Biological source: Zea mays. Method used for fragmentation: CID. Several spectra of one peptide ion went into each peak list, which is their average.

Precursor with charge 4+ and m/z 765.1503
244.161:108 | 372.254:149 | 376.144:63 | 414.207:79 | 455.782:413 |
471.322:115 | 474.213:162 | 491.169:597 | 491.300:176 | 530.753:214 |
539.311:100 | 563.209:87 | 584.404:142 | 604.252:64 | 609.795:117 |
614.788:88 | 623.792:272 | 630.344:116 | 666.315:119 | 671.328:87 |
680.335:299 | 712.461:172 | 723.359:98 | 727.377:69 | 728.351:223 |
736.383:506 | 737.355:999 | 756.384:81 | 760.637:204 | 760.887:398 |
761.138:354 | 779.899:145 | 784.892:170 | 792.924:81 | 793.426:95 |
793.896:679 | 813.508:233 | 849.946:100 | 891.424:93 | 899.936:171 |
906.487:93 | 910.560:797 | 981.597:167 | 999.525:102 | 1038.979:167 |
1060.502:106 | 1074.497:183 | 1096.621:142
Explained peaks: 244.161 -> y2, 372.254 -> y3, 376.144 -> int. PDY, 414.207 -> int. WLN, 455.782 -> y8²⁺, 471.322 -> y4, 474.213 -> b10²⁺, 491.169 -> int. PDYD, 491.300 -> y9²⁺, 530.753 -> b11²⁺, 539.311 -> int. PTQLV, 584.404 -> y5, 614.788 -> b12-H2O²⁺, 623.792 -> b12²⁺, 630.344 -> y11²⁺, 666.315 -> b7, 671.328 -> b13-H2O²⁺, 680.335 -> b13²⁺, 712.461 -> y6, 727.377 -> y13-H2O²⁺, 728.351 -> b14-H2O²⁺, 736.383 -> y13²⁺, 737.355 -> b14²⁺, 760.637 -> prec-H2O⁴⁺, 760.887 -> prec-NH3⁴⁺, 761.138 -> prec-NH3⁴⁺ isotope, 784.892 -> b15-H2O²⁺, 792.924 -> y14²⁺, 793.426 -> y14²⁺ isotope, 793.896 -> b15²⁺, 813.508 -> y7, 849.946 -> y15²⁺, 891.424 -> b17-NH3²⁺, 899.936 -> b17²⁺, 906.487 -> y16²⁺, 910.560 -> y8, 981.597 -> y9, 999.525 -> y17²⁺, 1038.979 -> b19²⁺, 1060.502 -> b11, 1074.497 -> b20²⁺, 1096.621 -> y10
First choice: EGAHTAVSHGLWLNIPDYDAPTQLVKPK
ID confidence: 99%
Modifications: none; Formula: C139H213N37O41; Cleavages seen: 17 of 27; From protein: Probable UDP-arabinopyranose mutase 1 (UPTG, P80607)